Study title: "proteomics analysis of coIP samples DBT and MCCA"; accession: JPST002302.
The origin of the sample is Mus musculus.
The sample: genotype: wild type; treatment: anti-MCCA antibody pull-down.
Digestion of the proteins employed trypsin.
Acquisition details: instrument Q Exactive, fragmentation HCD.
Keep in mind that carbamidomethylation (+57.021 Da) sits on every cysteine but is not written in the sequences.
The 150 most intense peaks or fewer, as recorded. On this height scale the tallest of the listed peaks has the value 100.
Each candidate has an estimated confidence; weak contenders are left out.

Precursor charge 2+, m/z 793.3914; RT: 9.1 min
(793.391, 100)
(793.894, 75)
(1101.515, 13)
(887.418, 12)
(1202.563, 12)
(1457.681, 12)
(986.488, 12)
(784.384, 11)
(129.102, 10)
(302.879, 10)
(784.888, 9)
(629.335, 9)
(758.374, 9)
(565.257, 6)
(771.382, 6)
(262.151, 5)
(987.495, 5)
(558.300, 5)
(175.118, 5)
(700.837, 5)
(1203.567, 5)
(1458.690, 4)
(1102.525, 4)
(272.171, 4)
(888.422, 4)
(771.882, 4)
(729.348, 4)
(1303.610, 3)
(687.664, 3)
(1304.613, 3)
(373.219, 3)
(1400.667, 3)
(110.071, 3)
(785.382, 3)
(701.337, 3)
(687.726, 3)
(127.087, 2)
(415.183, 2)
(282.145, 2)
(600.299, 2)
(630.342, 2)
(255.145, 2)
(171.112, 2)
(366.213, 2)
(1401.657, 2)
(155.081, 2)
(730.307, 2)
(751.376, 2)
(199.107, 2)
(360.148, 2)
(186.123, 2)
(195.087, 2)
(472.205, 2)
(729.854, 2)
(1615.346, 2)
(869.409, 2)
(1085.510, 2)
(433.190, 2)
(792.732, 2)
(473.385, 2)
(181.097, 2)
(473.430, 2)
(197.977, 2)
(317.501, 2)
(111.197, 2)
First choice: KGPTTDVEEAGQTPR
Match probability: 99%
Chemical formula: C65H108N20O26
Monoisotopic mass: 1584.7744 Da
Mass error: -3.9 ppm
Share of listed intensity explained: 82%
From protein: Unconventional myosin-XVIIIa (Myo18a, A0A4Y5WWJ7)
Position in protein: 2368-2382
Organism: Mus musculus
Observed mass: 1584.768 Da
Stretches of unproven order: none
Identified fragments:
| m/z | ion |
|---|---|
| 793.391 | parent++ |
| 793.894 | parent++ iso1 |
| 1101.515 | y10 |
| 887.418 | y8 |
| 1202.563 | y11 |
| 1457.681 | y14 |
| 986.488 | y9 |
| 784.384 | parent-H2O++ |
| 784.888 | parent-H2O++ iso1 |
| 629.335 | y6 |
| 758.374 | y7 |
| 987.495 | y9 iso1 |
| 558.300 | y5 |
| 175.118 | y1 |
| 700.837 | y13++ |
| 1203.567 | y11 iso1 |
| 1458.690 | y14 iso1 |
| 1102.525 | y10 iso1 |
| 272.171 | y2 |
| 888.422 | y8 iso1 |
| 729.348 | y14++ |
| 1303.610 | y12 |
| 1304.613 | y12 iso1 |
| 373.219 | y3 |
| 1400.667 | y13 |
| 701.337 | y13++ iso1 |
| 127.087 | internal GP-CO |
| 415.183 | internal PTTD |
| 600.299 | b6 |
| 630.342 | y6 iso1 |
| 255.145 | y2-NH3 |
| 171.112 | internal PT-CO |
| 366.213 | b4-H2O |
| 155.081 | internal GP |
| 199.107 | internal PT |
| 186.123 | b2 |
| 729.854 | y14++ iso1 |
| 869.409 | y8-H2O |
| 1085.510 | b11 |
| 181.097 | internal PT-H2O |